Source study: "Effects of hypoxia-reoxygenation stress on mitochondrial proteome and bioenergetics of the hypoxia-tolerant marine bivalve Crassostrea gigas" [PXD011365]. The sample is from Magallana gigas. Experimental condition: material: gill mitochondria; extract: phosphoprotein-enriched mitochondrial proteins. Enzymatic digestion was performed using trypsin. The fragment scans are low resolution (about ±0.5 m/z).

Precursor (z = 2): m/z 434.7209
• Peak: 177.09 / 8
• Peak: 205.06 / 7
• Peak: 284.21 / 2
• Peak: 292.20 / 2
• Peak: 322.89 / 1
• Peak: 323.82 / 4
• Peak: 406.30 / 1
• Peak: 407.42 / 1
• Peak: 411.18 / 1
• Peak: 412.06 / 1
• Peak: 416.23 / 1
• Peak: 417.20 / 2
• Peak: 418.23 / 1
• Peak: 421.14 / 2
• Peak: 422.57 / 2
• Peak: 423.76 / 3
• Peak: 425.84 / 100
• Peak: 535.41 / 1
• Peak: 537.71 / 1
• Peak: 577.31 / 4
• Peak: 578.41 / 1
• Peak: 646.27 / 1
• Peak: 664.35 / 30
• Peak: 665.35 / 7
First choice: GFSFPWK
Confidence: good
Alternative assignments: none
Precursor mass error: -0.8 ppm | Intensity explained: 89% | Residues whose order the peaks leave open: G1-F2, F4-K7
Matched peaks: y4 (577.31) | y5 (664.35) | b2 (205.06) | b3 (292.20) | y5-H2O^2 (323.82) | b4-H2O (421.14) | a2 (177.09) | precursor-H2O^2 (425.84) | y4 13C (578.41) | y5 13C (665.35)